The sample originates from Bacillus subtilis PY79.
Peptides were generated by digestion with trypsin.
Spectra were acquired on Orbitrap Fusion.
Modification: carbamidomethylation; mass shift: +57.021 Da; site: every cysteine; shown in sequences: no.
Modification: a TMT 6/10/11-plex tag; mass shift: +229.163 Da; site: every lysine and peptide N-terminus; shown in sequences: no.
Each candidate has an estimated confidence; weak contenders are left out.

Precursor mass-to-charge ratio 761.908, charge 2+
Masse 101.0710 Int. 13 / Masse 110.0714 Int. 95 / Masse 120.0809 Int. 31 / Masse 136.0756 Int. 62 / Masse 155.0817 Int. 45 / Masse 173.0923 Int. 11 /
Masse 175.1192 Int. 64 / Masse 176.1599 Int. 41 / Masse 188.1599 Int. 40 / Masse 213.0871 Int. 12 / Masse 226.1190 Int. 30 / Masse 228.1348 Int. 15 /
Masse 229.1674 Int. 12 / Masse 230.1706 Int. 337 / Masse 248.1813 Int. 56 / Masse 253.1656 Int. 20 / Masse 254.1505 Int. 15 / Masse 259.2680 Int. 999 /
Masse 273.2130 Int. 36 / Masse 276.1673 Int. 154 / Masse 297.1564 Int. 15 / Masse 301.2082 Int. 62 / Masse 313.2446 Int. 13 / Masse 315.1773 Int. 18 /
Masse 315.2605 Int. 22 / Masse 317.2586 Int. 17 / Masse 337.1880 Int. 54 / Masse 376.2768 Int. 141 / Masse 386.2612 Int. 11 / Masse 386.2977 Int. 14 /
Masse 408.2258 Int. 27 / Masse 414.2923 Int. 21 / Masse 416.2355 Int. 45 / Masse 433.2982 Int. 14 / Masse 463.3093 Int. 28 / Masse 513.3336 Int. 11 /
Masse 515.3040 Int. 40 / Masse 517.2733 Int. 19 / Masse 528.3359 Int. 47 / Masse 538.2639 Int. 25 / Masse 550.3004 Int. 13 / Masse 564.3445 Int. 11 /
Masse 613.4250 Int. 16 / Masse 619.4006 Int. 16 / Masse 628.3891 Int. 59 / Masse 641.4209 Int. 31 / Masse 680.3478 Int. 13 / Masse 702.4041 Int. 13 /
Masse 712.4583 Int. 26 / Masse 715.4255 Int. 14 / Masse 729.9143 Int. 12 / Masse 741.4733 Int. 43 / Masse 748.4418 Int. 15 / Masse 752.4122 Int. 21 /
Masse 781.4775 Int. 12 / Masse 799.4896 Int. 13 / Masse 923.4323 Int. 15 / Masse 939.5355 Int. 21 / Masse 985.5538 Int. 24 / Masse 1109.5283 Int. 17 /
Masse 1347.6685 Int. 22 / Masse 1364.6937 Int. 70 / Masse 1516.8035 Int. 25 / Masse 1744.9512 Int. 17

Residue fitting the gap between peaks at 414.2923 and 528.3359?
Between the peaks lies a gap of 114.0436, matching asparagine (N), for which the residue mass is 114.0429.

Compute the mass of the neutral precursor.
1521.801 Da. Working: subtract the proton mass 1.00728 from the m/z, then multiply by 2.

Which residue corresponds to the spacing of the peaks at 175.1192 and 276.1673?
The residue mass of threonine (T) is 101.0477, which matches the gap of 101.0481.

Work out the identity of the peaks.
y1 +R = 175.1192, y2 +T = 276.1673, y4 +FD = 538.2639, y10 = 1109.5283, b1 +A = 301.2082, b2 +I = 414.2923, b3 +N = 528.3359, b4 +L = 641.4209, b5 +A = 712.4583, b6 +S = 799.4896, b8 +AD = 985.5538, b6-H2O = 781.4775, a1 = 273.2130, a2 = 386.2977, a4 = 613.4250, imm. F = 120.0809, tag ion = 230.1706

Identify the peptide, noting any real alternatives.
#1 AINLASADFDTR (prob. 0.99)

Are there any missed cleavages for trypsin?
There are none.

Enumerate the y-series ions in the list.
y1, y2, y4 and y10.